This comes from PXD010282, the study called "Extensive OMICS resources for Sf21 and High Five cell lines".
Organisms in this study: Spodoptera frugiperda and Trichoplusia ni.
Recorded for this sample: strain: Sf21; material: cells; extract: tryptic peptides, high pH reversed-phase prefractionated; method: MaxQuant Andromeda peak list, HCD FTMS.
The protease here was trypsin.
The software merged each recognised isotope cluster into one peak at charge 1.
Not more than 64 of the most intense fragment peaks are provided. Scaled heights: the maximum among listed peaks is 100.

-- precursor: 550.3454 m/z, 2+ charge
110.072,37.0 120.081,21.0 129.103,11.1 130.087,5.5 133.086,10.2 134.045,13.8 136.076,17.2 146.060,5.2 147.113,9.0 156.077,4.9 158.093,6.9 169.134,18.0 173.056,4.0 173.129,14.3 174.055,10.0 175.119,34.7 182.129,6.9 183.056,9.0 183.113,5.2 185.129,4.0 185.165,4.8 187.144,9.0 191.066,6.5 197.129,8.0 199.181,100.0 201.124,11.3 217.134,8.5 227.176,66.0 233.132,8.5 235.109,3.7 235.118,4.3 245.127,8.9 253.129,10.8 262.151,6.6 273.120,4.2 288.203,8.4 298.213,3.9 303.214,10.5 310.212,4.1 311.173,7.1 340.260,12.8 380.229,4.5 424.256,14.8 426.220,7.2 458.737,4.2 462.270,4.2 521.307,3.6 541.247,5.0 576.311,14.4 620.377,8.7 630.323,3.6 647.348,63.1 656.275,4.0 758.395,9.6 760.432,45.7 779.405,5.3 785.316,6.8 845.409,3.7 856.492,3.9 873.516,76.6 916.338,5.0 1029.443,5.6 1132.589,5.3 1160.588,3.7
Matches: {"LILIANSISR": 0.99}
Modifications: none | Error: +0.1 ppm | Bond coverage: 7 of 9 | Order taken from the database: S7-I8
Interpreted peaks:
158.093 → y1-NH3
173.129 → int(SI-CO)
175.119 → y1
183.113 → int(SI-H2O)
185.129 → int(IA)
199.181 → a2
201.124 → int(SI)
227.176 → b2
245.127 → y2-NH3
262.151 → y2
273.120 → int(ANS)
298.213 → int(LIA)
340.260 → b3
462.270 → y4
576.311 → y5
630.323 → y6-NH3
647.348 → y6
760.432 → y7
856.492 → y8-NH3
873.516 → y8